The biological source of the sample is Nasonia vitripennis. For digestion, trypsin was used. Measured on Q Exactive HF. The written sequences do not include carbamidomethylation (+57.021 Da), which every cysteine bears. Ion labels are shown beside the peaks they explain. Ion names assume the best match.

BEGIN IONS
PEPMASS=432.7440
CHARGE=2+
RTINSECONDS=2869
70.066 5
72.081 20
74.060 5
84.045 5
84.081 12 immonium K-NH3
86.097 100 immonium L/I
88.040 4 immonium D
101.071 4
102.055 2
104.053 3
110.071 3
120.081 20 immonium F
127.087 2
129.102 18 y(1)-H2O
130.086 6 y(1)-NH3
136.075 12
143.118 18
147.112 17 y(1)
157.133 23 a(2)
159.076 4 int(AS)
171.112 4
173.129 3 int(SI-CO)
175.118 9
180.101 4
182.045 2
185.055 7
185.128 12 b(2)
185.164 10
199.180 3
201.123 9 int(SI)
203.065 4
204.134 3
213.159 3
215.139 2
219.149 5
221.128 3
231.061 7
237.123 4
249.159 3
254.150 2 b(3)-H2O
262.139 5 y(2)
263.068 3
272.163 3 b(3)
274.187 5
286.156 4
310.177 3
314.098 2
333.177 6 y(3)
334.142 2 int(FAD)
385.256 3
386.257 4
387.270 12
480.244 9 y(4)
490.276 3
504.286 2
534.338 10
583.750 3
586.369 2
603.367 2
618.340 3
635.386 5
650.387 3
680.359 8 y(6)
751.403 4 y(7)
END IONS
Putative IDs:
- LASIFADK - 0.99
Modifications: none
Chemical formula: C40H65N9O12
Theoretical neutral mass: 863.4753 Da
Mass error: -2.1 ppm
Bond coverage: 7 of 7
Organism: Nasonia vitripennis
Residues whose order the peaks leave open: none